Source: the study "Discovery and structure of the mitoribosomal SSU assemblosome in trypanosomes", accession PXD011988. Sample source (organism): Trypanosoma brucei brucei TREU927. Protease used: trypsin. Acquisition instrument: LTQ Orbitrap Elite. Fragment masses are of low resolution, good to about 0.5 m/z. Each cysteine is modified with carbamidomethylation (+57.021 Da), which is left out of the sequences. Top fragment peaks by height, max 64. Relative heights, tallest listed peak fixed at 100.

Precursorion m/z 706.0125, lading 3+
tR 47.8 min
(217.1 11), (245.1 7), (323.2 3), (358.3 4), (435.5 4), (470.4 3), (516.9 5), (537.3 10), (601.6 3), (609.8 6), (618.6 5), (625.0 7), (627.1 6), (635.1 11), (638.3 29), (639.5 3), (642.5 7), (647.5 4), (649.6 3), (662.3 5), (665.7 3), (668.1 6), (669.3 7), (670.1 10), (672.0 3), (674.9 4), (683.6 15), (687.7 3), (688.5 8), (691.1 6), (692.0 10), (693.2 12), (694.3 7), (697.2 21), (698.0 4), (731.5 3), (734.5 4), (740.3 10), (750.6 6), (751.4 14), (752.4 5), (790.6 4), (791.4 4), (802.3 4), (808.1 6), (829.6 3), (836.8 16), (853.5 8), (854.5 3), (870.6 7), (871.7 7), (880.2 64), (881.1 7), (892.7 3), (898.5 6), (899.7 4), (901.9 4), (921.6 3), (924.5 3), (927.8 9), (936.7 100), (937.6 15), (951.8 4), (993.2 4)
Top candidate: MILSGDDPNKFFITCTTR
How sure: confident, 99%
Mods: only the fixed ones | Chemical formula: C92H146N24O29S2 | Monoisotopic mass: 2115.0129 Da | Precursor mass error: +1.3 ppm | Bonds covered: 12 of 17 | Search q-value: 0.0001 | Observed mass: 2115.016 Da | Order not fixed by the main ion series: P8-F11, T16-R18
Peak annotations:
a2	217.1
b2	245.1
b3	358.3
y4	537.3
b11^2	609.8
y5	638.3
y5+i	639.5
b12^2	683.6
y11^2	693.2
b13^2	740.3
y12^2	750.6
y6	751.4
y6+i	752.4
b14^2	790.6
y13^2	808.1
y14^2	836.8
b15^2	870.6
y15^2	880.2
y7	898.5
y7+i	899.7
y16^2	936.7
y17^2	993.2